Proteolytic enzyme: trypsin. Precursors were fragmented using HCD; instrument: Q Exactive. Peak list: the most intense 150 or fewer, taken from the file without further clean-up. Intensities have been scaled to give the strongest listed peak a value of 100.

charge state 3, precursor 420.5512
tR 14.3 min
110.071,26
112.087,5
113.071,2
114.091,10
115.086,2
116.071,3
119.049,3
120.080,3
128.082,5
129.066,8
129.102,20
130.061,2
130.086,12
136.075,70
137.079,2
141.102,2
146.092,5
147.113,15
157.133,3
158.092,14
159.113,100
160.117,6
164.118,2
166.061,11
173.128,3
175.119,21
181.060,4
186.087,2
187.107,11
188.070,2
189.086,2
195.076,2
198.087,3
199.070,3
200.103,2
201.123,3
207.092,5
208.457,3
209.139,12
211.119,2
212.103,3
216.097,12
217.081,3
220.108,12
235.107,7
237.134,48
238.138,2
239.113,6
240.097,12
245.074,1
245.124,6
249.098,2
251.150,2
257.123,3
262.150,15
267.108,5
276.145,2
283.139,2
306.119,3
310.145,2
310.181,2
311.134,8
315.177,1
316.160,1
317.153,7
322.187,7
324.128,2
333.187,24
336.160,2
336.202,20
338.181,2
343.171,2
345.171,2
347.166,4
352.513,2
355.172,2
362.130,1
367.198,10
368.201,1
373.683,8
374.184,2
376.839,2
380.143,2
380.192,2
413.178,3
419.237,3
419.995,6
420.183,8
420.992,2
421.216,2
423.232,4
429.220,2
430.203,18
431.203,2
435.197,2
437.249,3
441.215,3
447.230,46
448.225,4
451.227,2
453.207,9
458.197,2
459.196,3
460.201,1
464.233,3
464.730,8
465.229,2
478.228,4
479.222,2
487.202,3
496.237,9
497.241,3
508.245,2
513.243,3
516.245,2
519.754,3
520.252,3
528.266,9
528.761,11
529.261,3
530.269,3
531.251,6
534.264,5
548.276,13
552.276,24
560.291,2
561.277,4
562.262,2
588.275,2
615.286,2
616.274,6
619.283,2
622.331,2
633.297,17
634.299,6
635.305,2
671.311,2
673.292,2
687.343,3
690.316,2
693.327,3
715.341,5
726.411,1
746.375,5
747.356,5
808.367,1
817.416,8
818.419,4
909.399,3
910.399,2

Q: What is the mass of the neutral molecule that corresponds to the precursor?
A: Neutral mass = 3 × (m/z − 1.00728) = 1258.632 Da.

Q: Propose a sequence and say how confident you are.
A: SVQQAIHEGYK [99%]

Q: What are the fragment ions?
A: immonium H = 110.071, y1-H2O+ = 129.102, y1-NH3+ = 130.086, immonium Y = 136.075, immonium Y isotope = 137.079, y1+ = 147.113, a2+ = 159.113, a2+ isotope = 160.117, b2+ = 187.107, internal-QA = 200.103, internal-HE-CO = 239.113, internal-HE-H2O = 249.098, internal-IH = 251.150, internal-QQ = 257.123, internal-HE = 267.108, internal-HEG-H2O = 306.119, y5++ = 317.153, internal-AIH = 322.187, internal-HEG = 324.128, y3+ = 367.198, y3+ isotope = 368.201, internal-IHE = 380.192, b8++ = 447.230, internal-AIHE = 451.227, y8-H2O++ = 464.233, y8-NH3++ = 464.730, y8-NH3++ isotope = 465.229, y4-H2O+ = 478.228, y4+ = 496.237, y4+ isotope = 497.241, y9-H2O++ = 528.266, y9-NH3++ = 528.761, y9-NH3++ isotope = 529.261, y5-H2O+ = 615.286, y5-NH3+ = 616.274, y5+ = 633.297, y5+ isotope = 634.299, y5+ 2nd isotope = 635.305, y6+ = 746.375, y7+ = 817.416, y7+ isotope = 818.419

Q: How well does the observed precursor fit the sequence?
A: The theoretical value, m/z 420.5508, yields a relative error of +0.9 ppm.